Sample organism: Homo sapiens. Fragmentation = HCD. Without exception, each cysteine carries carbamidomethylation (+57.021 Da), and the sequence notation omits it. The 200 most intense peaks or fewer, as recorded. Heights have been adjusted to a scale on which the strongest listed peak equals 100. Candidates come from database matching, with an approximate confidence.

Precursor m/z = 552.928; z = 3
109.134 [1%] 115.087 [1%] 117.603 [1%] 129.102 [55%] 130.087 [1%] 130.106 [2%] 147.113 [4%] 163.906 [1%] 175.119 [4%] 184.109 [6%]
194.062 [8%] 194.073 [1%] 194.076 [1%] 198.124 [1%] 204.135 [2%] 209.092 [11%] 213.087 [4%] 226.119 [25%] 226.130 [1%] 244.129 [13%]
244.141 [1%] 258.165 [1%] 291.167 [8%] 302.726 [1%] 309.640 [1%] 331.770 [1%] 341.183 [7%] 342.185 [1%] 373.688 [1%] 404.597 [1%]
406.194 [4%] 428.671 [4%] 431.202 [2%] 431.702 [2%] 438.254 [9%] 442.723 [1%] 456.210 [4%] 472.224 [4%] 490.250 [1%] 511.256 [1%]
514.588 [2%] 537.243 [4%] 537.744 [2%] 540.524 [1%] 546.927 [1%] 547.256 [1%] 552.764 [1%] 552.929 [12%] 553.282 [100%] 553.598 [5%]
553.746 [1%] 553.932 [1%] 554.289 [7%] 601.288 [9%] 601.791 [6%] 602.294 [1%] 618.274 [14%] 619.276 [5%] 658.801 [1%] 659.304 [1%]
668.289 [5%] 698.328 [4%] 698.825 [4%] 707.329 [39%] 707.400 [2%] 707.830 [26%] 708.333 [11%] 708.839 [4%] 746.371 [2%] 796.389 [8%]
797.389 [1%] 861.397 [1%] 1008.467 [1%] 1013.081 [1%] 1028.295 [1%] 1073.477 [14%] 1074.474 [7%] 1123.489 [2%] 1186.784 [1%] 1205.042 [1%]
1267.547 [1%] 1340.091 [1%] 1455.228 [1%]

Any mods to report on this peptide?
Negative.

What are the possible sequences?
DKPDKPDDKPDDSGK (prob. 0.99)

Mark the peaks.
y1-H2O = 129.102; y13^2 = 707.329; y13^2 13C = 707.830; b2-H2O = 226.119; y10 = 1073.477; y6 = 618.274; b2 = 244.129; p^3 = 552.929; y13^2 13C2 = 708.333; y11^2 = 601.288; b7 = 796.389; y3 = 291.167; y10 13C = 1074.474; b3 = 341.183; y11^2 13C = 601.791; y6 13C = 619.276; int. PDKPDD = 668.289; b4 = 456.210; int. PD = 213.087; y10^2 = 537.243; y13-H2O^2 = 698.328; y13-H2O^2 13C = 698.825; y13^2 13C3 = 708.839; y4 = 406.194; y1 = 147.113; y8^2 = 431.202; y14^3 = 514.588; y8^2 13C = 431.702; y10^2 13C = 537.744; y7 = 746.371; y2 = 204.135; y1-H2O 13C = 130.106; y12^2 = 658.801; y8 = 861.397; b7 13C = 797.389; y11^2 13C2 = 602.294; y6^2 = 309.640; p-H2O^3 = 546.927; y7^2 = 373.688; y1-NH3 = 130.087; b9-H2O^2 = 511.256; p-H2O^3 13C = 547.256; b3 13C = 342.185; y12^2 13C = 659.304